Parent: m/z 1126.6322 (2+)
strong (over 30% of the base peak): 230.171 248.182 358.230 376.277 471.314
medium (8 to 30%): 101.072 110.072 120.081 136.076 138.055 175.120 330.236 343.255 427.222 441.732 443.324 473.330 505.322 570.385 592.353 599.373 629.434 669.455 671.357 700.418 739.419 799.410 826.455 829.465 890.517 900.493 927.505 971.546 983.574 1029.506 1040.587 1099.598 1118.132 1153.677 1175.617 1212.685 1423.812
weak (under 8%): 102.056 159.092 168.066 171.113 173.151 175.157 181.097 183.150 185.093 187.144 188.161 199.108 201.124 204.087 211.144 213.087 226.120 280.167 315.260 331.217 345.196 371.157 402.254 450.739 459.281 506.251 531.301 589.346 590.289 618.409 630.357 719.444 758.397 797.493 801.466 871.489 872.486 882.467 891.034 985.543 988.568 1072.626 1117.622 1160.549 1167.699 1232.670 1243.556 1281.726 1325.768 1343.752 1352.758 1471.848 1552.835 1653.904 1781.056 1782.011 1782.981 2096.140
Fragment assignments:
230.171	cleaved tag
376.277	y1
358.230	b1
471.314	b2
900.493	b6
599.373	b3
829.465	b5
927.505	y6
592.353	y3
1099.598	b8
971.546	b7
826.455	y5
505.322	y2
120.081	imm. F
1040.587	y7
330.236	a1
1118.132	p-17^2
739.419	y4
1212.685	b9
101.072	imm. Q
1153.677	y8
700.418	b4
1423.812	y11
443.324	a2
801.466	a5
1117.622	p-18^2
1325.768	b10
102.056	imm. E
1281.726	y9
1352.758	y10
1653.904	y13
882.467	y14-18^2
1552.835	y12
Interpretation: (tmt)-QIQTEAAQLLTSFSEK(tmt)
ID confidence: confident, 99%
Elemental formula: C94[13C]8H168N22[15N]2O32; Calculated monoisotopic mass: 2251.2466 Da; Mass error: +1.5 ppm; Matched intensity: 52%; Cleavages seen: 15 of 15; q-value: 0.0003; Protein match: Regulator of microtubule dynamics protein 1 (RMDN1, Q96DB5); Residues: 298-313; Neutral mass: 2251.250 Da; Stretches of unproven order: none

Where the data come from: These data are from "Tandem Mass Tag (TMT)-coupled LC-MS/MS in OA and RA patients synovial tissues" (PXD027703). The sample is from Homo sapiens. Experimental condition: run type: fraction series; material: synovial tissue; mixed groups: rheumatoid arthritis pools and osteoarthritis pools; extract: high pH reversed-phase peptide fraction. Digestion was done with trypsin. Fragmentation by HCD; spectra measured on Q Exactive.